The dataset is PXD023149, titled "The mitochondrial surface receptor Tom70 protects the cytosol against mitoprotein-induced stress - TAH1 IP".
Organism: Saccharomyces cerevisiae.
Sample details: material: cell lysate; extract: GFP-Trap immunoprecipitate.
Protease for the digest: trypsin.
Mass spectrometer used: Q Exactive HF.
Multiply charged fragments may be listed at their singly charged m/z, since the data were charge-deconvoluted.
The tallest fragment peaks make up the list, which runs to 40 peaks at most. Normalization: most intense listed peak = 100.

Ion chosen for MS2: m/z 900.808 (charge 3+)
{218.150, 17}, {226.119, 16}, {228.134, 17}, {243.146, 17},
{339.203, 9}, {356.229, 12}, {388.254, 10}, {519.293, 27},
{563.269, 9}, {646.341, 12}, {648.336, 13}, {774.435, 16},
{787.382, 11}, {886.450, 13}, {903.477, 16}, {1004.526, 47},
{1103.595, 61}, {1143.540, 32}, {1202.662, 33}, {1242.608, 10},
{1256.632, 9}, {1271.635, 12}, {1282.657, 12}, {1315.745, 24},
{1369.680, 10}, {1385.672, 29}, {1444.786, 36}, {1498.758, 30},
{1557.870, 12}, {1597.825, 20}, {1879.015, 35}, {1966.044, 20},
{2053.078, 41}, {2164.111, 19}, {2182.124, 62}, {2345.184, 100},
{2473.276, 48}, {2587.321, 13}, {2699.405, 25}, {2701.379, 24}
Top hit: INKYESSPSHIELVVTEKEEAVAK [99%]
Molecular formula: C119H194N30O41; Intensity explained: 88%; Backbone bonds with an ion: 18 of 23; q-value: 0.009; Observed mass: 2699.402 Da
Ions assigned:
218.150	y2
228.134	b2
243.146	int(NK)
339.203	b3-NH3
356.229	b3
388.254	y4
519.293	b4
563.269	b10-H2O²⁺
646.341	y6
648.336	b5
774.435	y7
886.450	y8-NH3
903.477	y8
1004.526	y9
1103.595	y10
1143.540	b10
1202.662	y11
1256.632	b11
1315.745	y12
1385.672	b12
1444.786	y13
1498.758	b13
1557.870	y14
1597.825	b14
1879.015	y17
1966.044	y18
2053.078	y19
2164.111	y20-H2O
2182.124	y20
2345.184	y21
2473.276	y22
2587.321	y23